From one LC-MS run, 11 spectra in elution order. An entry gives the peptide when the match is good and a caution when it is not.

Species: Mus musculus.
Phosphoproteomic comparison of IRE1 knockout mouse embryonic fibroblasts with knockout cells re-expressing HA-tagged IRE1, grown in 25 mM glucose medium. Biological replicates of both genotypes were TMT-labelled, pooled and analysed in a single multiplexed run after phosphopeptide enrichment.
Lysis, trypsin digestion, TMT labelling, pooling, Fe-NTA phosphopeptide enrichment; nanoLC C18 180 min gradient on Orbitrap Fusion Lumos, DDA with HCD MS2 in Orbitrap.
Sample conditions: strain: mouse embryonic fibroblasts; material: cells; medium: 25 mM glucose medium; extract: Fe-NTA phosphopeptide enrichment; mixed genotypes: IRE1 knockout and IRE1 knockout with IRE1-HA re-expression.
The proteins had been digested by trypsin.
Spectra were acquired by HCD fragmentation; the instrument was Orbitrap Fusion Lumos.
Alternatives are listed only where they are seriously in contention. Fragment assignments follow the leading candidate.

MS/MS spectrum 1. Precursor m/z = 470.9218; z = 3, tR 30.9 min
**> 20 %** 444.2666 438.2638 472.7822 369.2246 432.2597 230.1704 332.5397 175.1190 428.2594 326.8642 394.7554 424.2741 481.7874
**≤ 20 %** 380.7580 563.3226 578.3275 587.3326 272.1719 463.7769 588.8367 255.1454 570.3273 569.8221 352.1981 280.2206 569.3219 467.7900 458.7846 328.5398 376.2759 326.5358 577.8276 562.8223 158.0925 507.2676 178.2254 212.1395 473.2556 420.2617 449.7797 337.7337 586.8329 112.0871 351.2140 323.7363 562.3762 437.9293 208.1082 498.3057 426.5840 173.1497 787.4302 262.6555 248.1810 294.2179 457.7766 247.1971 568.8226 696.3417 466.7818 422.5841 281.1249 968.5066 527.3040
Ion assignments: 175.12 y(1), 272.17 y(2), 369.22 y(3), 294.22 b(1)++, 337.73 b(2)++, 394.76 b(3)++, 158.09 y(1)-NH3, 255.15 y(2)-NH3, 351.21 y(3)-H2O, 352.20 y(3)-NH3, 472.78 b(5)-H3PO4++, 112.09 imm R-NH3, 230.17 tag ion
Possible peptides:
1) (tmt)-K(tmt)SNSS(ph)PPR (95%)
Chemical formula: C51[13C]8H102N15[15N]2O20P | Bond coverage: 6 of 7 | Stretches of unproven order: S4-S5

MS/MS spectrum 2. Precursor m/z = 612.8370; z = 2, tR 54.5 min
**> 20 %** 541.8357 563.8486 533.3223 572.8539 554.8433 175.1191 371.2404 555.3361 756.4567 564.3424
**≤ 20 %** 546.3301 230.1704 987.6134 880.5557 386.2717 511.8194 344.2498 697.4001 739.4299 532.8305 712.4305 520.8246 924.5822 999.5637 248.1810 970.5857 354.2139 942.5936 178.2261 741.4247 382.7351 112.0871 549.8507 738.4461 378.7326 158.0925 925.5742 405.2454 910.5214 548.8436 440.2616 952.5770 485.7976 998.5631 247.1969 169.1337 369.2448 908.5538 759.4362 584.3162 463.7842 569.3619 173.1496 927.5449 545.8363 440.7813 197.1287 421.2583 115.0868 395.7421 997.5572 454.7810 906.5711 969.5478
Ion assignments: 175.12 y(1), 371.24 y(3), 386.27 b(1), 158.09 y(1)-NH3, 354.21 y(3)-NH3, 440.26 y(4)-H3PO4, 741.42 y(7)-H3PO4, 569.36 b(3)-NH3, 756.46 b(5)-H3PO4, 378.73 b(5)-H3PO4++, 952.58 b(7)-H3PO4, 563.85 parent-H3PO4++, 112.09 imm R-NH3, 230.17 tag ion
Possible peptides:
1) (tmt)-RLSTS(ph)PVR (95%)
Chemical formula: C46[13C]4H91N15[15N]O17P | Bond coverage: 3 of 7 | Stretches of unproven order: L2-S5, P6-V7

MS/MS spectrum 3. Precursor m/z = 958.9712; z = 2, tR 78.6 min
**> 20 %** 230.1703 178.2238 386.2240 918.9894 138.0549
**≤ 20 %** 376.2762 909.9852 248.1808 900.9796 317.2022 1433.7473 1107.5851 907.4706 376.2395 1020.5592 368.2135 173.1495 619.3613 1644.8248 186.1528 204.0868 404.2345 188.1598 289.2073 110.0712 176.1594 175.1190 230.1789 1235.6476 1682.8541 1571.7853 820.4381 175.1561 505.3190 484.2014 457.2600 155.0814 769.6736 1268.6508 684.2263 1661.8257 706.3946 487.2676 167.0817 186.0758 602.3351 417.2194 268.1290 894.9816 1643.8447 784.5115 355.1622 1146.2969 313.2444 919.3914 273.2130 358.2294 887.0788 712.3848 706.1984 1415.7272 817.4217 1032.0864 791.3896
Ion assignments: 376.28 y(1), 505.32 y(2), 619.36 y(3), 706.39 y(4), 820.44 y(5), 907.47 y(6), 1020.56 y(7), 1107.59 y(8), 1235.65 y(9), 1433.75 y(11), 317.20 b(1), 484.20 b(2), 602.34 y(3)-NH3, 1415.73 y(11)-H2O, 386.22 b(2)-H3PO4, 712.38 b(5)-H3PO4, 289.21 a(1), 909.99 parent-H3PO4++, 230.17 tag ion
Possible peptides:
1) (tmt)-SS(ph)PTQSLSNSNEK(tmt) (95%)
Chemical formula: C70[13C]8H132N19[15N]2O32P | Bond coverage: 11 of 12 | Stretches of unproven order: P3-T4

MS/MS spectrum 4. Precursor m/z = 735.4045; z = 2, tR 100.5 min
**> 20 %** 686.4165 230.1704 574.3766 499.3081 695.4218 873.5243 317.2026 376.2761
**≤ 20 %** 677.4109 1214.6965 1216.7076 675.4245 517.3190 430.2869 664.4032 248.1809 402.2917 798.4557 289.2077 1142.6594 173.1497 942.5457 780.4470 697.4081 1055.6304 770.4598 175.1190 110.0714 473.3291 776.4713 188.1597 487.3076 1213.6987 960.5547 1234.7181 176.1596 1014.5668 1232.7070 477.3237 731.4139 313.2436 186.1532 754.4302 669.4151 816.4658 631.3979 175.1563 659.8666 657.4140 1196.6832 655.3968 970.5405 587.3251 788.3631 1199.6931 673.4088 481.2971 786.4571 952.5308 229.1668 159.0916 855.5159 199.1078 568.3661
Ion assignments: 376.28 y(1), 477.32 y(2), 574.38 y(3), 675.42 y(4), 776.47 y(5), 873.52 y(6), 317.20 b(1), 430.29 b(2), 657.41 y(4)-H2O, 855.52 y(6)-H2O, 942.55 y(7)-H3PO4, 1055.63 y(8)-H3PO4, 499.31 b(3)-H3PO4, 697.41 b(5)-H3PO4, 798.46 b(6)-H3PO4, 289.21 a(1), 402.29 a(2), 686.42 parent-H3PO4++, 199.11 internal PT, 230.17 tag ion
Possible peptides:
1) (tmt)-SLS(ph)PTTPTK(tmt) (99%)
Chemical formula: C56[13C]8H111N12[15N]2O22P | Bond coverage: 8 of 8 | Stretches of unproven order: none

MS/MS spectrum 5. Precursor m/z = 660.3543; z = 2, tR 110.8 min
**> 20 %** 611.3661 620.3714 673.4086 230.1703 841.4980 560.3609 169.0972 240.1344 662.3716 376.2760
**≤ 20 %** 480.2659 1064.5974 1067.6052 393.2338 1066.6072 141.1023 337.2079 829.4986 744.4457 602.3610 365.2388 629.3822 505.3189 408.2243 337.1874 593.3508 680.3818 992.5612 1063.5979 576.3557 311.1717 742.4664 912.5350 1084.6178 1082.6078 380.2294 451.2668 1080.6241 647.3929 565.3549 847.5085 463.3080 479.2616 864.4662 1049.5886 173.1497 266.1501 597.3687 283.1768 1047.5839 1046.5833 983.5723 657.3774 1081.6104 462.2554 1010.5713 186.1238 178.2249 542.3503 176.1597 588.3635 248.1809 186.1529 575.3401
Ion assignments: 376.28 y(1), 463.31 y(2), 560.36 y(3), 393.23 b(1), 480.27 b(2), 593.35 b(3), 542.35 y(3)-H2O, 629.38 y(4)-H3PO4, 742.47 y(5)-H3PO4, 829.50 y(6)-H3PO4, 462.26 b(2)-H2O, 575.34 b(3)-H2O, 662.37 b(4)-H3PO4, 365.24 a(1), 565.35 a(3), 611.37 parent-H3PO4++, 230.17 tag ion
Possible peptides:
1) (tmt)-YSLS(ph)PSK(tmt) (99%)
Chemical formula: C51[13C]8H97N10[15N]2O19P | Bond coverage: 6 of 6 | Stretches of unproven order: none

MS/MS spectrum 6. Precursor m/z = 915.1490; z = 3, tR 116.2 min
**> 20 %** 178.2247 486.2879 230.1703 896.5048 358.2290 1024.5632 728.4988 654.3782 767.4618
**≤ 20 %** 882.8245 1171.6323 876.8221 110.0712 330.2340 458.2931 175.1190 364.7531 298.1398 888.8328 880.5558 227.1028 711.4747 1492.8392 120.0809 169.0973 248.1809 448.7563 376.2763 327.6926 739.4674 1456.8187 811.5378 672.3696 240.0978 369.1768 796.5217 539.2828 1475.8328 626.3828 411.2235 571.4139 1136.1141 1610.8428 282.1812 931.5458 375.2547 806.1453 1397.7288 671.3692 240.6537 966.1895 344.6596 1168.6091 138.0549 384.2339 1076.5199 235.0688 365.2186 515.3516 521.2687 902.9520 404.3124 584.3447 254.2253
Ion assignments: 175.12 y(1), 728.50 y(4), 364.75 y(4)++, 358.23 b(1), 486.29 b(2), 654.38 b(4), 767.46 b(5), 896.50 b(6), 1024.56 b(7), 1171.63 b(8), 1397.73 b(10), 1610.84 b(13), 515.35 y(2)-NH3, 711.47 y(4)-NH3, 811.54 y(5)-H3PO4, 330.23 a(1), 458.29 a(2), 626.38 a(4), 739.47 a(5), 169.10 internal PA, 227.10 internal PE, 282.18 internal PAL, 298.14 internal PEA, 369.18 internal PEAA, 411.22 internal PALE, 539.28 internal PALEQ, 110.07 imm H, 120.08 imm F, 230.17 tag ion
Possible peptides:
1) (tmt)-QQPALEQFPEAAAHST(ph)PVK(tmt)R (95%)
Chemical formula: C113[13C]8H194N31[15N]2O37P | Bond coverage: 11 of 19 | Stretches of unproven order: P3-A4, P9-E10, H14-T16, P17-K19

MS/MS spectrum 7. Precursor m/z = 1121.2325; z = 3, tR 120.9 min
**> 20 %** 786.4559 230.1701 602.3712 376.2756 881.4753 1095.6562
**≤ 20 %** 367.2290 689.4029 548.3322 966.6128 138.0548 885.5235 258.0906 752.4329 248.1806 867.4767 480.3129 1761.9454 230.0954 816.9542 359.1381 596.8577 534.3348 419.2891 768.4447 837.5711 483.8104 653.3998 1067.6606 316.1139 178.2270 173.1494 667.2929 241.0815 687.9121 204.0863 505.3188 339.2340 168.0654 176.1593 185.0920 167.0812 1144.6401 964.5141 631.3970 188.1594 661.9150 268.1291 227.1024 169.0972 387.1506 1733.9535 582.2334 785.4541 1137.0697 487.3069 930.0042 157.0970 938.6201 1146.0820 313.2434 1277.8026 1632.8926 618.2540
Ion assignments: 376.28 y(1), 505.32 y(2), 602.37 y(3), 689.40 y(4), 786.46 y(5), 885.52 y(6), 1144.64 y(9), 367.23 b(1), 480.31 b(2), 837.57 b(3), 419.29 b(3)++, 966.61 b(4), 483.81 b(4)++, 1095.66 b(5), 548.33 b(5)++, 596.86 b(6)++, 653.40 b(7)++, 487.31 y(2)-H2O, 768.44 y(5)-H2O, 687.91 b(8)-H3PO4++, 752.43 b(9)-H3PO4++, 1632.89 b(10)-H3PO4, 816.95 b(10)-H3PO4++, 1761.95 b(11)-H3PO4, 881.48 b(11)-H3PO4++, 930.00 b(12)-H3PO4++, 339.23 a(1), 938.62 a(4), 1067.66 a(5), 157.10 internal PS-CO, 167.08 internal PS-H2O, 185.09 internal PS, 227.10 internal EP, 230.10 internal PC(cam)-CO, 258.09 internal PC(cam), 359.14 internal PC(cam)T, 618.25 internal PC(cam)TSTA, 230.17 tag ion
Possible peptides:
1) (tmt)-HIK(tmt)EEPLS(ph)EEEPC(cam)TSTAVPSPEK(tmt) (99%)
Chemical formula: C134[13C]12H237N31[15N]3O51PS | Bond coverage: 14 of 22 | Stretches of unproven order: S8-T14, S15-A17

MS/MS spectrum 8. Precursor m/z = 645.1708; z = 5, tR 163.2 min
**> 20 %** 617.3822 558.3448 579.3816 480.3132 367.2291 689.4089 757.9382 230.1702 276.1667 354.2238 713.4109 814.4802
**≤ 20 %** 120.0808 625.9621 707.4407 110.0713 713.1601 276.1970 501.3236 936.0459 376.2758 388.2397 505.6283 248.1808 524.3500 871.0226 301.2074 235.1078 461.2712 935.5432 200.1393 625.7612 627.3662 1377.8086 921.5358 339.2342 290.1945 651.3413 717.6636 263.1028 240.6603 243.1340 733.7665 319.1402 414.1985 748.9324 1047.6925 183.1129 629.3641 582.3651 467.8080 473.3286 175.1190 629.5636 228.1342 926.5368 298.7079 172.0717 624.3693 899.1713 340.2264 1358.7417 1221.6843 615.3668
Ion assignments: 376.28 y(1), 467.81 y(4)++, 1047.69 y(5), 524.35 y(5)++, 1377.81 y(8), 689.41 y(8)++, 757.94 y(9)++, 505.63 y(9)+++, 814.48 y(10)++, 871.02 y(11)++, 935.54 y(12)++, 367.23 b(1), 480.31 b(2), 240.66 b(2)++, 579.38 b(3), 290.19 b(3)++, 707.44 b(4), 354.22 b(4)++, 921.54 b(6), 461.27 b(6)++, 748.93 y(9)-H2O++, 926.54 y(12)-H2O++, 339.23 a(1), 172.07 internal GN, 200.14 internal VQ-CO, 228.13 internal VQ, 235.11 internal DF-CO, 243.13 internal IE, 263.10 internal DF, 319.14 internal FGN, 414.20 internal GNIE, 110.07 imm H, 120.08 imm F, 230.17 tag ion, 936.05 y(12)++ 13C
Possible peptides:
1) (tmt)-HLVQVDFGNIEIIHSQDLSNK(tmt)K(tmt) (99%)
Chemical formula: C136[13C]12H240N35[15N]3O41 | Bond coverage: 13 of 21 | Stretches of unproven order: V5-D6, F7-I10, S15-D17, S19-K21

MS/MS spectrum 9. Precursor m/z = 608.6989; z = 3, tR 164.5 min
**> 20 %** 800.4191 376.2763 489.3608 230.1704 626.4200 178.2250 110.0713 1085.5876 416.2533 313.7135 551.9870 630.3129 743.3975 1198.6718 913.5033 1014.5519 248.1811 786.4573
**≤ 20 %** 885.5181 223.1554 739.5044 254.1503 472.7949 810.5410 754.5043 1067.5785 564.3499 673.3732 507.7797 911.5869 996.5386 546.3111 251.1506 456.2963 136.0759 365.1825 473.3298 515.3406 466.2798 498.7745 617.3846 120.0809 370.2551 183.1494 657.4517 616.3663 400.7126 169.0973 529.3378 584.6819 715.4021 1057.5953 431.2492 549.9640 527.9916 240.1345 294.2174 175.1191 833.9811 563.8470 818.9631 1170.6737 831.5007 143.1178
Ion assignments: 376.28 y(1), 489.36 y(2), 626.42 y(3), 313.71 y(3)++, 739.50 y(4), 370.26 y(4)++, 1085.59 b(8), 1198.67 b(9), 1067.58 b(8)-H2O, 1057.60 a(8), 1170.67 a(9), 616.37 internal SGK(tmt)N, 110.07 imm H, 230.17 tag ion
Possible peptides:
1) (ac)-VRSGK(tmt)NGDLHLK(tmt) (90%)
Chemical formula: C74[13C]8H140N22[15N]2O22 | Bond coverage: 4 of 11 | Stretches of unproven order: V1-D8

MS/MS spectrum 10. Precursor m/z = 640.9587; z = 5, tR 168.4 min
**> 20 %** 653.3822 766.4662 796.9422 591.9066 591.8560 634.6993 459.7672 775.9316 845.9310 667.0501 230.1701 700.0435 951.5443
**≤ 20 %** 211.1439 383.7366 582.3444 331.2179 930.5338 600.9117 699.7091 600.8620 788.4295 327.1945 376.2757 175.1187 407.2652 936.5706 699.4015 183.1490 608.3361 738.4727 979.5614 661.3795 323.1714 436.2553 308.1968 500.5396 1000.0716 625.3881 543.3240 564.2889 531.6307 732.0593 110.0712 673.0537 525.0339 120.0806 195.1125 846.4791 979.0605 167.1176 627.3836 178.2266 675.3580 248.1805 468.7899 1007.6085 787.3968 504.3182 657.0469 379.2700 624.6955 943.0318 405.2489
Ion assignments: 175.12 y(1), 459.77 y(9)++, 845.93 y(16)++, 564.29 y(16)+++, 699.71 y(20)+++, 732.06 y(21)+++, 331.22 b(1), 582.34 b(4), 653.38 b(5), 766.47 b(6), 936.57 b(8), 1007.61 b(9), 796.94 y(16)-H3PO4++, 846.48 y(17)-H3PO4++, 951.54 y(19)-H3PO4++, 1000.07 y(20)-H3PO4++, 625.39 a(5), 738.47 a(6), 167.12 internal PP-CO, 183.15 internal PL-CO, 195.11 internal PP, 211.14 internal PL, 308.20 internal PPL, 323.17 internal PPGA, 405.25 internal PPPL, 407.27 internal PPLV, 436.26 internal PPGAL, 504.32 internal PPPLV, 230.17 tag ion, 700.04 y(20)+++ 13C
Possible peptides:
1) (tmt)-TPPGALLGAPPPLVPAPRPSS(ph)PPRAPGPAR (75%)
2) (tmt)-TPPGALLGAPPPLVPAPRPS(ph)SPPRAPGPAR (15%)
Too few site-determining ions to place the modification firmly.

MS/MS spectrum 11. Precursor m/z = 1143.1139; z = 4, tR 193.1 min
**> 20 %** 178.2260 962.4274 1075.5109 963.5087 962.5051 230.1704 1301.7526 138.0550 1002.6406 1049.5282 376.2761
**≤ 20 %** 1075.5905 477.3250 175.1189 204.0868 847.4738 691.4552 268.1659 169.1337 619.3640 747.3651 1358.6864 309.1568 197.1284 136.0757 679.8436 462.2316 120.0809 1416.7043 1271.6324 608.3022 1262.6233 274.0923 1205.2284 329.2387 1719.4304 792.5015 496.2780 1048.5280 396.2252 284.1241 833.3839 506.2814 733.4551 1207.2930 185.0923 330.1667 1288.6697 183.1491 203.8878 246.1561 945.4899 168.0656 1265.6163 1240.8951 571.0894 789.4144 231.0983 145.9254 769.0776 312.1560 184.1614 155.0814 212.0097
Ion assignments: 376.28 y(1), 477.33 y(2), 691.46 y(4), 792.50 y(5), 1002.64 y(7), 1301.75 y(10), 833.38 b(6), 962.43 b(7), 1075.51 b(8), 1271.63 b(10), 268.17 internal PVA, 312.16 internal ETV-H2O, 330.17 internal ETV, 396.23 internal PVAQ, 230.17 tag ion
Possible peptides:
1) (tmt)-NDESSAEIPVAQETVVSETEVVLATEVVLPSDPITTLTK(tmt) (90%)
Chemical formula: C194[13C]8H336N44[15N]2O72 | Bond coverage: 10 of 38 | Stretches of unproven order: N1-A6, P9-V10, A11-L29, P30-D32, P33-I34, T36-L37